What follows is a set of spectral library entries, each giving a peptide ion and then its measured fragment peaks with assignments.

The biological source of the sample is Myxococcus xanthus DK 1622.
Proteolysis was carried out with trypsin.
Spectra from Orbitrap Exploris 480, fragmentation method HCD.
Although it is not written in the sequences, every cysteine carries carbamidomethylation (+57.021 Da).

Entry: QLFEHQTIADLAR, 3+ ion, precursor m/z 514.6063
mz:256.165 ab:4.1
mz:267.109 ab:7.3 [internal-EH]
mz:274.188 ab:8.1
mz:288.202 ab:5.1
mz:300.155 ab:4.1 [internal-IAD]
mz:319.157 ab:5.9 [b5-18^2]
mz:327.672 ab:7.6
mz:359.240 ab:37.7 [y3]
mz:383.188 ab:23.4 [b6-18^2]
mz:411.701 ab:6.5
mz:414.178 ab:5.9 [internal-FEH]
mz:424.704 ab:12.3
mz:433.710 ab:16.1 [b7-18^2]
mz:434.204 ab:10.9 [b7-17^2]
mz:435.248 ab:5.3 [y8-18^2]
mz:456.762 ab:5.6
mz:457.264 ab:42.6
mz:467.747 ab:6.8
mz:468.230 ab:4.6
mz:474.267 ab:34.4 [y4]
mz:476.258 ab:5.8
mz:480.926 ab:6.3
mz:481.749 ab:4.0
mz:496.929 ab:3.9
mz:500.249 ab:11.8 [b4-18]
mz:502.300 ab:4.7
mz:502.600 ab:10.9
mz:502.930 ab:19.5
mz:503.777 ab:6.1 [y9-18^2]
mz:505.782 ab:7.2
mz:508.605 ab:24.3 [p-18^3]
mz:512.781 ab:20.1 [y9^2]
mz:545.305 ab:100.0 [y5]
mz:547.304 ab:4.3
mz:571.615 ab:11.9
mz:572.284 ab:7.8
mz:577.297 ab:5.7 [y10^2]
mz:601.369 ab:6.1
mz:609.320 ab:5.6
mz:623.324 ab:4.5
mz:631.352 ab:4.8
mz:637.315 ab:11.5 [b5-18]
mz:638.308 ab:9.6
mz:642.323 ab:10.5 [y11-17^2]
mz:650.840 ab:14.3 [y11^2]
mz:652.358 ab:6.8
mz:654.377 ab:4.2
mz:658.392 ab:25.6 [y6]
mz:687.425 ab:4.5
mz:688.409 ab:6.2
mz:707.380 ab:6.1 [y12^2]
mz:744.366 ab:5.4
mz:759.438 ab:35.1 [y7]
mz:766.349 ab:9.5 [b6-17]
mz:801.484 ab:4.2
mz:816.466 ab:7.9
mz:823.397 ab:4.1
mz:830.473 ab:4.0
mz:849.388 ab:10.1
mz:856.925 ab:4.8
mz:857.429 ab:7.2
mz:867.400 ab:21.3 [b7-17]
mz:887.501 ab:14.8 [y8]
mz:913.516 ab:7.0
Estimated confidence: 99%

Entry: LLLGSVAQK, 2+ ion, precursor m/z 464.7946
mz:251.150 ab:4.0
mz:256.143 ab:1.9
mz:257.162 ab:3.8 [y2-18]
mz:258.145 ab:8.2 [y2-17]
mz:274.186 ab:2.1
mz:275.171 ab:9.0 [y2]
mz:277.154 ab:1.8
mz:299.174 ab:2.1 [internal-VAQ]
mz:311.171 ab:2.0
mz:315.167 ab:3.7 [internal-GSVA]
mz:326.174 ab:1.9
mz:334.188 ab:5.9
mz:339.200 ab:2.4
mz:342.703 ab:2.0 [y7-18^2]
mz:343.016 ab:3.0
mz:346.208 ab:16.0 [y3]
mz:352.200 ab:3.8
mz:357.219 ab:1.8
mz:360.216 ab:1.9
mz:361.028 ab:5.2
mz:383.192 ab:1.9
mz:384.186 ab:1.9
mz:385.147 ab:9.4
mz:396.250 ab:2.2
mz:430.244 ab:8.8
mz:431.085 ab:3.3
mz:439.236 ab:2.4
mz:445.281 ab:3.9 [y4]
mz:455.750 ab:5.4
mz:456.262 ab:2.2
mz:456.777 ab:1.8
mz:482.288 ab:2.0
mz:483.256 ab:2.0
mz:486.305 ab:3.0
mz:511.286 ab:5.3
mz:517.279 ab:2.6
mz:532.305 ab:8.8 [y5]
mz:533.799 ab:2.0
mz:538.301 ab:3.2
mz:539.815 ab:3.8
mz:540.308 ab:2.3
mz:556.310 ab:3.9
mz:567.294 ab:3.4
mz:582.326 ab:4.0
mz:588.352 ab:2.2
mz:589.332 ab:52.5 [y6]
mz:597.335 ab:2.3
mz:597.832 ab:10.5
mz:614.362 ab:4.2
mz:616.382 ab:2.1
mz:619.356 ab:2.3
mz:683.370 ab:4.4
mz:684.384 ab:4.1
mz:685.391 ab:5.5 [y7-17]
mz:686.411 ab:2.0
mz:702.415 ab:100.0 [y7]
mz:704.392 ab:2.0
mz:729.423 ab:2.3
mz:737.376 ab:1.8
mz:815.502 ab:13.6 [y8]
mz:830.435 ab:2.3
mz:868.483 ab:3.1
mz:905.475 ab:1.9
mz:963.531 ab:2.5
Estimated confidence: 99%

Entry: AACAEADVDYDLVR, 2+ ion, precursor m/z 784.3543
mz:262.152 ab:10.2
mz:272.125 ab:6.4 [internal-AEA]
mz:275.118 ab:10.4 [a3]
mz:283.139 ab:28.1
mz:303.112 ab:66.1 [b3]
mz:306.149 ab:5.6
mz:352.163 ab:10.9
mz:360.199 ab:6.4
mz:361.118 ab:22.0 [internal-CAE]
mz:370.171 ab:5.7
mz:374.150 ab:12.5 [b4]
mz:387.272 ab:13.1 [y3]
mz:396.225 ab:10.0
mz:432.157 ab:15.6 [internal-ACAE]
mz:451.228 ab:5.8
mz:496.270 ab:8.4
mz:502.301 ab:11.5 [y4]
mz:503.195 ab:14.8 [b5]
mz:503.275 ab:7.0
mz:509.307 ab:13.7
mz:560.297 ab:6.3
mz:574.319 ab:8.4
mz:577.307 ab:12.9
mz:611.290 ab:27.2
mz:621.323 ab:6.8
mz:638.351 ab:17.1
mz:650.366 ab:6.9
mz:665.363 ab:26.6 [y5]
mz:690.369 ab:5.8
mz:691.365 ab:7.8
mz:699.372 ab:27.0
mz:704.315 ab:6.9 [y12-18^2]
mz:713.320 ab:9.4 [y12^2]
mz:726.341 ab:5.6
mz:756.432 ab:5.7
mz:763.443 ab:7.6
mz:766.332 ab:5.8
mz:767.416 ab:14.4
mz:775.392 ab:10.9
mz:780.388 ab:41.7 [y6]
mz:877.479 ab:10.5
mz:879.456 ab:44.3 [y7]
mz:900.497 ab:12.7
mz:907.445 ab:11.4
mz:913.503 ab:8.2
mz:928.426 ab:11.4
mz:942.959 ab:5.8
mz:971.538 ab:16.6
mz:991.516 ab:6.7
mz:993.993 ab:8.0
mz:994.482 ab:74.4 [y8]
mz:1036.471 ab:5.6
mz:1065.521 ab:100.0 [y9]
mz:1067.014 ab:8.1
mz:1100.572 ab:35.6
mz:1119.588 ab:7.1
mz:1132.506 ab:26.6
mz:1154.646 ab:8.3
mz:1176.551 ab:8.5 [y10-18]
mz:1194.565 ab:90.2 [y10]
mz:1199.640 ab:15.9
mz:1231.563 ab:9.7
mz:1265.602 ab:64.1 [y11]
mz:1425.652 ab:8.5
Estimated confidence: 99%